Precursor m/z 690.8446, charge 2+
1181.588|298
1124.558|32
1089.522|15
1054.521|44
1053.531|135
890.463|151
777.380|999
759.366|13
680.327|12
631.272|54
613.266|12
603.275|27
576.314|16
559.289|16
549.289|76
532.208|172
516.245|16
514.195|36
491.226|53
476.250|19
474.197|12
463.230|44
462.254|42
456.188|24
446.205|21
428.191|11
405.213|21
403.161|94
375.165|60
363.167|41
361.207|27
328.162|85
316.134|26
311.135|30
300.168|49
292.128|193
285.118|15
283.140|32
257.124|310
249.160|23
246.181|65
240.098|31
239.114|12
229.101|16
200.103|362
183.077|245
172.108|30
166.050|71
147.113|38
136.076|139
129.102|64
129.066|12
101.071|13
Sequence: AQGAYIPMSTDVK - firm
Formula: C60H97N15O20S
Cleavages seen: 11 of 12
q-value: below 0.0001
From protein: 30S ribosomal protein S26e (rps26e, A0A060HHC6)
Protein positions: 55-67
Precursor neutral mass: 1379.675 Da
Residues the ladder does not order: A1-Q2
Peak identities: [(101.07, "immonium Q"), (129.07, "internal GA"), (129.10, "y1-H2O"), (136.08, "immonium Y"), (147.11, "y1"), (172.11, "a2"), (183.08, "b2-NH3"), (200.10, "b2"), (229.10, "internal PM"), (239.11, "b3-H2O"), (240.10, "b3-NH3"), (246.18, "y2"), (257.12, "b3"), (292.13, "internal GAY"), (300.17, "a4"), (311.14, "b4-NH3"), (316.13, "internal PMS"), (328.16, "b4"), (361.21, "y3"), (405.21, "internal GAYI"), (462.25, "y4"), (463.23, "a5"), (474.20, "b5-NH3"), (491.23, "b5"), (532.21, "internal PMSTD"), (549.29, "y5"), (631.27, "internal PMSTDV"), (680.33, "y6"), (759.37, "y7-H2O"), (777.38, "y7"), (890.46, "y8"), (1053.53, "y9"), (1124.56, "y10"), (1181.59, "y11")]

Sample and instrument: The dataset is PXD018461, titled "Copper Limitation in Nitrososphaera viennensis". Sampled organism(s): Nitrososphaera viennensis EN76. Experimental condition: strain: EN76; material: cells; treatment: copper limitation (TETA chelator); time: 13 days; extract: TRIzol protein extract. The enzyme used for digestion was trypsin. Instrument of acquisition: Q Exactive Plus. Multiply charged fragments may be listed at their singly charged m/z, since the data were charge-deconvoluted.